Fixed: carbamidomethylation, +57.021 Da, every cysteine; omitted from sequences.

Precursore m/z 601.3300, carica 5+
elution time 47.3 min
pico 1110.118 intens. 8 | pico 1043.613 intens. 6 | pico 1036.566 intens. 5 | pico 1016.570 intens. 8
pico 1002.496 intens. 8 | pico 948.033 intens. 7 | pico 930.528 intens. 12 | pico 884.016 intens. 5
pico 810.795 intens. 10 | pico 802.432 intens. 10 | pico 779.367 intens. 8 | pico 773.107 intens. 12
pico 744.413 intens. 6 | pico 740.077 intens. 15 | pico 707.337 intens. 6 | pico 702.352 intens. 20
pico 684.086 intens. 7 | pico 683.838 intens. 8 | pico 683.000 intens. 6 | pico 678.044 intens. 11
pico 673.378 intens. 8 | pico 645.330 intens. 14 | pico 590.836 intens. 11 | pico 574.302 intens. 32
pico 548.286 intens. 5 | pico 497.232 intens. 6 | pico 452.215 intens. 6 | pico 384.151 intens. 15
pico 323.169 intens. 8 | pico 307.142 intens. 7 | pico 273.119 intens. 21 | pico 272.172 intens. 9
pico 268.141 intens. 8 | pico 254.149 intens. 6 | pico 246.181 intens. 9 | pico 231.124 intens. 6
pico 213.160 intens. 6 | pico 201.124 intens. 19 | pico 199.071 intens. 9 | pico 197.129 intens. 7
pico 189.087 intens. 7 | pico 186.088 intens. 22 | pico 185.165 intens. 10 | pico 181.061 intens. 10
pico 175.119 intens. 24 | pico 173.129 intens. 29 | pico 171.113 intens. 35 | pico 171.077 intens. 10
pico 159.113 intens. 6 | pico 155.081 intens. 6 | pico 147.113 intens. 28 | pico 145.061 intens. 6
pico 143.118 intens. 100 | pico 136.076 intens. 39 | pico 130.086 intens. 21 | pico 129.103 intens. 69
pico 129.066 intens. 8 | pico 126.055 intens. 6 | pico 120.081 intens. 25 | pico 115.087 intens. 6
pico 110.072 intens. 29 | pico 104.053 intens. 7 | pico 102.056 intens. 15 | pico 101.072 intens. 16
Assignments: a2+ 143.118, y1-H2O+ 129.103, b2+ 171.113, imm H 110.072, y1+ 147.113, y1-NH3+ 130.086, imm Q 101.072, imm E 102.056, y19+++ 740.077, y20+++ 773.107, y8+ 930.528, y10++ 590.836, y17+++ 678.044, y7+ 802.432, y21+++ 810.795, y2+ 246.181, y17++ 1016.570, y16++ 948.033, y9+ 1043.613
Ranked matches:
- AVESGQ(deam)LVSVHEKESIKHLKEEQGLVK 0.60
- AVESGQLVSVHEKESIKHLKEEQGLVK isolated at M+1 0.40
Either deamidation, or the instrument picked a heavier isotope.
Source protein: rRNA-processing protein UTP23 homolog (UTP23, Q9BRU9)
Organism: Homo sapiens
Neutral mass: 3001.614 Da

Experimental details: The sample derives from Homo sapiens. Conditions of this sample: material: peripheral blood mononuclear cells; treatment: inflammatory stimulation; extract: nuclear proteins; method: Q Exactive LC-MS/MS. Proteolysis was carried out with trypsin. The method of fragmentation was HCD.